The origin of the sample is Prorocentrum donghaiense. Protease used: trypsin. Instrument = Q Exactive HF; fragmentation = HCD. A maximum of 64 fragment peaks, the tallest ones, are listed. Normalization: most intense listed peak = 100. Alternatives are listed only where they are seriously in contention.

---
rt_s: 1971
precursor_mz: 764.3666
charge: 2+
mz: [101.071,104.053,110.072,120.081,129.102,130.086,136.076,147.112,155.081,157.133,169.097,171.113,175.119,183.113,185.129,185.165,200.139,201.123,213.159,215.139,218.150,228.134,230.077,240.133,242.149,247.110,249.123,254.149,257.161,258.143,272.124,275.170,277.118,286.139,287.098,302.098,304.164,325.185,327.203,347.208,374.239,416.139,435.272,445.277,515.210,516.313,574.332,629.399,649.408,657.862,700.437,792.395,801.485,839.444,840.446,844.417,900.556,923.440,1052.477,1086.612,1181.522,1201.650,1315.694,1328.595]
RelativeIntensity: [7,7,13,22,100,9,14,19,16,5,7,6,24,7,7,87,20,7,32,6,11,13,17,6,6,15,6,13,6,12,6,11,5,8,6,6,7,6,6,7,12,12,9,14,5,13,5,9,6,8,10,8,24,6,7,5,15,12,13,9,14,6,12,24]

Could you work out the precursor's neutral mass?
It is 1526.719 Da, since (m/z − 1.00728) × 2 gives that value.

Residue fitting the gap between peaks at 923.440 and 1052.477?
Measured gap 129.037 versus residue mass 129.043: a match to glutamate (E).

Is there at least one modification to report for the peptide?
Modifications to report: none.

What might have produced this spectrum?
{"AKFEEMNQDLFR": "99%"}

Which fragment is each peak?
m/z 1328.595: y10
m/z 175.119: y1
m/z 120.081: Imm-F
m/z 200.139: b2
m/z 1181.522: y9
m/z 1052.477: y8
m/z 923.440: y7
m/z 435.272: y3
m/z 792.395: y6
m/z 183.113: b2-17
m/z 347.208: b3
m/z 101.071: Imm-Q
m/z 104.053: Imm-M

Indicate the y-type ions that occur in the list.
y1, y3, y6, y7, y8, y9 and y10.

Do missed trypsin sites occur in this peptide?
1, located after K2.

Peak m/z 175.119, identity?
m/z 175.119 is assigned as y1, that is, the last residue (R), charge 1+.